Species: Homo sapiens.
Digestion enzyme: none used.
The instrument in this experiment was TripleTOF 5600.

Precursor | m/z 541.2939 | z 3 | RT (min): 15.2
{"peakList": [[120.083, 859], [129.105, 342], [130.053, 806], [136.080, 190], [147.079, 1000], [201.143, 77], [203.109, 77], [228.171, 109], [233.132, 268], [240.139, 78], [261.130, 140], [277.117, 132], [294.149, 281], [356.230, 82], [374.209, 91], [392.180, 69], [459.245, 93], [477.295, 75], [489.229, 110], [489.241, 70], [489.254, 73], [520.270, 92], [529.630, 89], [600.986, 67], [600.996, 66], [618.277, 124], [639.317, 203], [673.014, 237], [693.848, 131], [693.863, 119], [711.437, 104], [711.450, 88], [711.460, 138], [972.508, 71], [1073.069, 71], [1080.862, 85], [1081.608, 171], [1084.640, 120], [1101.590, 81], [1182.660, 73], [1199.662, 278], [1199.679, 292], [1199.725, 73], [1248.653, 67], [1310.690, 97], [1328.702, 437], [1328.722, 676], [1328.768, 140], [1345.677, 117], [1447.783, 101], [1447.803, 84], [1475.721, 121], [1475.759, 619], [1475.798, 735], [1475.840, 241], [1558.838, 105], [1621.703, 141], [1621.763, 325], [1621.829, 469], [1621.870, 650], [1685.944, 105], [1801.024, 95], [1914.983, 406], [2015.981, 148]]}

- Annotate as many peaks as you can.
  147.079,y1 +Q
294.149,y2 +F
228.171,b2 +VK
356.230,b3 +Q
711.450,b6 +KVQ
1084.640,b9 +PYL
1199.679,b10 +D
1328.722,b11 +E
1475.798,b12 +F
277.117,y2-NH3
1182.660,b10-NH3
1310.690,b11-H2O
1447.803,a12
1621.870,parent
374.209,int. PYL
392.180,int. YLD
618.277,int. PYLDE
120.083,imm. F

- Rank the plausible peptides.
  VKQKVQPYLDEFQ
Match probability: 99%
Could also be: none in contention